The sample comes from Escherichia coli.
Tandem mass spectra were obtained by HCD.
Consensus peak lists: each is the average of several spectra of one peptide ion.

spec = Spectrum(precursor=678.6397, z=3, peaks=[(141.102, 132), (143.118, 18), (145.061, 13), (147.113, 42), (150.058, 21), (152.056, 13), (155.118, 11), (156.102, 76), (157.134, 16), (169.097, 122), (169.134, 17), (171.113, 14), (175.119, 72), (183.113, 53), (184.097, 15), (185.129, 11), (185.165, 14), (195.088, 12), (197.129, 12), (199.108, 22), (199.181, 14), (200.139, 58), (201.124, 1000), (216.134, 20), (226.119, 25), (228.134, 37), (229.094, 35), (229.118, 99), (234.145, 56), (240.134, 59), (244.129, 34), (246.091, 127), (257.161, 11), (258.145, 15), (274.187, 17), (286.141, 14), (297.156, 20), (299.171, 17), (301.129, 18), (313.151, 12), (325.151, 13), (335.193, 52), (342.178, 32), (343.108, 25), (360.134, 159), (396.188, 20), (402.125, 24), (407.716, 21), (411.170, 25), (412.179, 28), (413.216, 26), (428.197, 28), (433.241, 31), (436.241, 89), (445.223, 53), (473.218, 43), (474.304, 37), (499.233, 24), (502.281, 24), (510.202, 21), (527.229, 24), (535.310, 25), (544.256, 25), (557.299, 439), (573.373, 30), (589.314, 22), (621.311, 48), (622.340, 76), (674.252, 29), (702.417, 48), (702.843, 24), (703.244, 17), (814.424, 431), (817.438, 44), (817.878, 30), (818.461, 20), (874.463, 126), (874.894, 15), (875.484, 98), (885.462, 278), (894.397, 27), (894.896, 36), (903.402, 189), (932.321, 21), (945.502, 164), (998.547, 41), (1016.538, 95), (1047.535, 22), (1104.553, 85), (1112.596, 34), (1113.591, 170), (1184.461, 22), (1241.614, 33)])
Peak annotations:
m/z 147.113: y1
m/z 234.145: y2
m/z 335.193: y3
m/z 436.241: y4
m/z 535.310: y5
m/z 622.340: y6
m/z 818.461: y8
m/z 875.484: y9
m/z 1047.535: y11
m/z 1104.553: y12
m/z 1241.614: y13
m/z 621.311: y13^2
m/z 702.843: y14^2
m/z 874.894: y17^2
m/z 903.402: y18^2
m/z 229.118: b2
m/z 286.141: b3
m/z 216.134: y2-H2O
m/z 894.397: y18-H2O^2
m/z 894.896: y18-NH3^2
m/z 201.124: a2
m/z 258.145: a3
m/z 402.125: int. GDND
Match: DIGDNDYHGGDGPVSVTTSK
Assignment confidence: firm, 99%
Lower-ranked matches: none found
Mods: none
Formula: C84H128N24O35
Share of listed intensity explained: 35%
Bond coverage: 14 of 19
Stretches of unproven order: D1-I2, D4-D6, G10-D11, P13-V14